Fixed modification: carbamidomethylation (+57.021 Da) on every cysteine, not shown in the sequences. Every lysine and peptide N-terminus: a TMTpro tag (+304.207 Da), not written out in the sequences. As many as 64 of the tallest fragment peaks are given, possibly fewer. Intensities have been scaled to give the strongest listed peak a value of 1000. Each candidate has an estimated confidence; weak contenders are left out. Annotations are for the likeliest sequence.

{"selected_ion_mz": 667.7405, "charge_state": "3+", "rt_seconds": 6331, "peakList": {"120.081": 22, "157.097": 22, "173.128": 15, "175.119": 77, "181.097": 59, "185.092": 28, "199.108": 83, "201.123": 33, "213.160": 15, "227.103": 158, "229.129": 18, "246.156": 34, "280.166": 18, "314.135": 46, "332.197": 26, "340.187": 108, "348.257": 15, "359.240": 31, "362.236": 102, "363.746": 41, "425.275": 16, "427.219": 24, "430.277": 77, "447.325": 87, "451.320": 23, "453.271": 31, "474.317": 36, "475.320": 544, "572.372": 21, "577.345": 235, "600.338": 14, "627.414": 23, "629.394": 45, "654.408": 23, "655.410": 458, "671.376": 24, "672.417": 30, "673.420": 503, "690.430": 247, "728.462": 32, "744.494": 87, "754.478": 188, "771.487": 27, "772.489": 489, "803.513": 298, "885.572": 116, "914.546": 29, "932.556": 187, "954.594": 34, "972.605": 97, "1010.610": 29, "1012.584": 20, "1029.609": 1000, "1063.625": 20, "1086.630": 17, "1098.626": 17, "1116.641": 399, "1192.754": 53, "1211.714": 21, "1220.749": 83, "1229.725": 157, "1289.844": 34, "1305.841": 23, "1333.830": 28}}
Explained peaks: 120.08 is immonium F, 157.10 is SP-28 internal, 173.13 is TV-28 internal, 175.12 is y1, 181.10 is PT-18 internal, 185.09 is SP internal, 199.11 is PT internal, 201.12 is TV internal, 213.16 is VL internal, 227.10 is PE internal, 229.13 is y2-17, 246.16 is y2, 314.14 is SPE internal, 332.20 is LFA internal, 340.19 is PEL internal, 359.24 is y3, 362.24 is b1, 427.22 is LSPE internal, 430.28 is y4, 447.33 is a2, 453.27 is PELL internal, 475.32 is b2, 572.37 is b3, 577.35 is y5, 600.34 is PELLF internal, 655.41 is b4-18, 671.38 is PELLFA internal, 673.42 is b4, 690.43 is y6, 744.49 is a5, 754.48 is b5-18, 772.49 is b5, 803.51 is y7, 885.57 is b6, 914.55 is y8-18, 932.56 is y8, 954.59 is b7-18, 972.61 is b7, 1012.58 is y9-17, 1029.61 is y9, 1098.63 is y10-18, 1116.64 is y10, 1211.71 is y11-18, 1229.73 is y11
Candidate: GIPTVLSPELLFALAR
Match probability: 99%
Backbone bonds with an ion: 15 of 15 | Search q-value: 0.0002

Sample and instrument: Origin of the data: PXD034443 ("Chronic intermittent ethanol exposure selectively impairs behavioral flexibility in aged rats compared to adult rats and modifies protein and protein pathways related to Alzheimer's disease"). Taxon: Rattus norvegicus. Conditions of this sample: material: hippocampus; time: aged (70 weeks old at start); tmt mix: ethanol gavage and water gavage rats; fraction: 23. The protease here was trypsin. MS used: Q Exactive HF.